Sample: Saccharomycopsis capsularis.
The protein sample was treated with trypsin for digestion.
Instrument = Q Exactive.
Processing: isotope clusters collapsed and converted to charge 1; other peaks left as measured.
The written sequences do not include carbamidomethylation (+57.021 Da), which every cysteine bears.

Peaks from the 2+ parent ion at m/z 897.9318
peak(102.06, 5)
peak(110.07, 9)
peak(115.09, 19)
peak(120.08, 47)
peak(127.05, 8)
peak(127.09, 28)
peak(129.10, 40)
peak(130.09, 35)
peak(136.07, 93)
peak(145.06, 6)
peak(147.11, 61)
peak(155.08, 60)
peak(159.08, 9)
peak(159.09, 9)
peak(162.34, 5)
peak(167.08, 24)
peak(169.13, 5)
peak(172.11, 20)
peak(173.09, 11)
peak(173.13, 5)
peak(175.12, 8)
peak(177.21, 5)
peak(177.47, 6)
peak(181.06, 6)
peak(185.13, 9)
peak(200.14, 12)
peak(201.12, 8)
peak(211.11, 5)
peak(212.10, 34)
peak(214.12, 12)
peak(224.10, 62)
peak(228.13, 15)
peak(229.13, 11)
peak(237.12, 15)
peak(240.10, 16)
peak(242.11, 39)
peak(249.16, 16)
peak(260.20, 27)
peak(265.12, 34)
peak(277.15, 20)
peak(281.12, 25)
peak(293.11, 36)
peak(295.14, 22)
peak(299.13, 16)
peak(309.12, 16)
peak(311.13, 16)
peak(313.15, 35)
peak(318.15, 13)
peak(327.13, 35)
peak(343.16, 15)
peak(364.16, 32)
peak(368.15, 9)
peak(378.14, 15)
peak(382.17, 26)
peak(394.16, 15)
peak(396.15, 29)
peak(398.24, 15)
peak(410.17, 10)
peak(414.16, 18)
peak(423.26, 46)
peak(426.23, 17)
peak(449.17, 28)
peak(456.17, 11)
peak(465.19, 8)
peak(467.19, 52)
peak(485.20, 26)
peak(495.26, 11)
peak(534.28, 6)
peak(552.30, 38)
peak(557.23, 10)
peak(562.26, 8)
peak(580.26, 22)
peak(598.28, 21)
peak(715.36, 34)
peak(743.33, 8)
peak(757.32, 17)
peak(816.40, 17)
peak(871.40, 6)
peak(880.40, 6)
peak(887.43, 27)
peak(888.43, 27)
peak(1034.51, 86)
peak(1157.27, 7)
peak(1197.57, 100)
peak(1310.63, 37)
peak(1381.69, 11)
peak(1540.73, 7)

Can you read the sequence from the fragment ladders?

The precursor sits at m/z 897.9318 with charge 2+, so the neutral mass is 1793.849 Da.

y series from the C-terminal end, starting value H2O + H+ (19.018):
y1 147.11: +128.09 = K
y2 260.20: +113.09 = L/I
y3 423.26: +163.06 = Y
y4 552.30: +129.04 = E
y5 715.36: +163.06 = Y
y6 816.40: +101.04 = T
y8 1034.51: +218.11 = a gap that fits A + F (order open)
y9 1197.57: +163.06 = Y
y11 1381.69: +184.12 = a gap that fits A + L/I (order open)
MH+ minus the last y ion: 413.17 = a gap, left open

With a proton (1.007) as the starting point, the b ladder from the N-terminus reads:
b? 327.13: +326.12 = a mass that would fit Y + Y
b? 414.16: +87.03 = S
b? 485.20: +71.04 = A
b? 598.28: +113.08 = L/I

So far the sequence reads [326.12]SALY[218.11]TYEYLK, with masses in place of the unread parts. I and L are not distinguished.

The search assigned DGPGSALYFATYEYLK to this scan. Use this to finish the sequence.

The gap of 326.12 is DGPG, calculated 326.123.
The gap of 218.11 is FA, calculated 218.106.
Whole peptide: calculated 1793.851 Da, measured 1793.849.

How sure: 99%
Fragment ions:
| m/z | ion |
|---|---|
| 147.11 | y1 |
| 260.20 | y2 |
| 423.26 | y3 |
| 552.30 | y4 |
| 715.36 | y5 |
| 816.40 | y6 |
| 1034.51 | y8 |
| 1197.57 | y9 |
| 1381.69 | y11 |
| 327.13 | b4 |
| 414.16 | b5 |
| 485.20 | b6 |
| 598.28 | b7 |
| 129.10 | y1-H2O |
| 130.09 | y1-NH3 |
| 309.12 | b4-H2O |
| 396.15 | b5-H2O |
| 467.19 | b6-H2O |
| 743.33 | b8-H2O |
| 145.06 | a2 |
| 242.11 | a3 |
| 299.13 | a4 |
| 127.09 | internal GP-CO |
| 155.08 | internal GP |
| 159.08 | internal SA |
| 173.09 | internal AT |
| 185.13 | internal AL |
| 212.10 | internal GPG |
| 237.12 | internal TY-CO |
| 249.16 | internal LY-CO |
| 265.12 | internal TY |
| 277.15 | internal LY |
| 293.11 | internal YE |
| 313.15 | internal PGSA |
| 382.17 | internal YFA |
| 394.16 | internal TYE |
| 426.23 | internal PGSAL |
| 456.17 | internal YEY |
| 465.19 | internal ATYE |
| 495.26 | internal ALYF |
| 102.06 | E immonium |
| 120.08 | F immonium |
| 136.07 | Y immonium |